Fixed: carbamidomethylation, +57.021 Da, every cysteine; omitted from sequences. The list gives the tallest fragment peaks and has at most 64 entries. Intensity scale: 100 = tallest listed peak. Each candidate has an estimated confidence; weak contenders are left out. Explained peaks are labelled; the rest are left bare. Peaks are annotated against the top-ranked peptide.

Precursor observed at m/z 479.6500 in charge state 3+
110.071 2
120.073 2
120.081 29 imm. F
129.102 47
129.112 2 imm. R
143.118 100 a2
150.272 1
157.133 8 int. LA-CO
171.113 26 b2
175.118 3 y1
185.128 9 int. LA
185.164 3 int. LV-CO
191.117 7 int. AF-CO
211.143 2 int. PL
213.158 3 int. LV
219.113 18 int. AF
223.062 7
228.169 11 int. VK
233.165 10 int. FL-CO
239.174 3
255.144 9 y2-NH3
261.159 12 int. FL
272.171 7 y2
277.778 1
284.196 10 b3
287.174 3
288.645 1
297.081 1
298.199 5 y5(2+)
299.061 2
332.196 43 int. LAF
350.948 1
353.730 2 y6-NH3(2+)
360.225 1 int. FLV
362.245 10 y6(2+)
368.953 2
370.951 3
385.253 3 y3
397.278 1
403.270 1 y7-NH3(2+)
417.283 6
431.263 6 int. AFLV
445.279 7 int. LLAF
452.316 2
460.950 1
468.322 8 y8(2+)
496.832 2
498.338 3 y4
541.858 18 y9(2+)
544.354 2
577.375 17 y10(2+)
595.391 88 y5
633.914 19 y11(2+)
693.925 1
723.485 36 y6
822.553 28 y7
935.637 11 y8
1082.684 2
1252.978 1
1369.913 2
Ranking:
1. GLLAFLVKPLLPR [0.99]
Formula: C71H121N17O14
Precursor mass error: +0.2 ppm
Order taken from the database: G1-L2

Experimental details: This one is from Homo sapiens. Peptides were generated by digestion with trypsin. How were the ions fragmented? By HCD.